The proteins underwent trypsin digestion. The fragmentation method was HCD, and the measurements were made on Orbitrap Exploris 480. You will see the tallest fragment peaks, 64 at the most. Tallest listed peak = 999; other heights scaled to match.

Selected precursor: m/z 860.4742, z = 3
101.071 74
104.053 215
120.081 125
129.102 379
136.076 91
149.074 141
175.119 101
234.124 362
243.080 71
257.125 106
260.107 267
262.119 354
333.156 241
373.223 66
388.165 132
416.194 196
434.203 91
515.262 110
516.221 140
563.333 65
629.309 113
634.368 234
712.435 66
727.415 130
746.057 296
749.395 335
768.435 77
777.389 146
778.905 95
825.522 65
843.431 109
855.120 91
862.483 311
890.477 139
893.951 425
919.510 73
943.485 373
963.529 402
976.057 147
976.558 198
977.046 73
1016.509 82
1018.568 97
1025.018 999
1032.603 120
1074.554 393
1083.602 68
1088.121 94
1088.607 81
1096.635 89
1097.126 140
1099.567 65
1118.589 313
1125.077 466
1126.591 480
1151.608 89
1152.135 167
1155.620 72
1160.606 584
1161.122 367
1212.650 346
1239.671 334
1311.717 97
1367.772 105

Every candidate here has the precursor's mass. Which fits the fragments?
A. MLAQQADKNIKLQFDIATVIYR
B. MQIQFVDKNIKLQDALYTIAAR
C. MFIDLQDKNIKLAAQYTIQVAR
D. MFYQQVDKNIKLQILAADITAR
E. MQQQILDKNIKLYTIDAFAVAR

E
b and y ions with a match: 1 for A, 2 for B, 1 for C, 1 for D and 20 for E.

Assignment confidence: 99%
Fragment matches:
  1126.591 y10
  963.529 y9
  1212.650 b10
  749.395 y7
  1239.671 y11
  862.483 y8
  260.107 b2
  634.368 y6
  104.053 M immonium
  976.558 y17^2 M+1
  1152.135 y20-NH3^2
  976.057 y17^2
  516.221 b4
  388.165 b3
  727.415 b12^2
  120.081 F immonium
  1032.603 y18^2
  629.309 b5
  1367.772 y12
  175.119 y1
  1088.121 y19-NH3^2
  136.076 Y immonium
  1096.635 y19^2
  101.071 Q immonium
  919.510 y16^2
  243.080 b2-NH3
  1099.567 b9
  563.333 y5
Looks chimeric with: NFATVYVTENMVGHKLGEFAPTR, 3+, precursor 861.10. Ions: b2 262.119, b3 333.156, y3 373.223, b4 434.203, y7 777.389, y8 890.477, y9 1018.568, y12 1311.717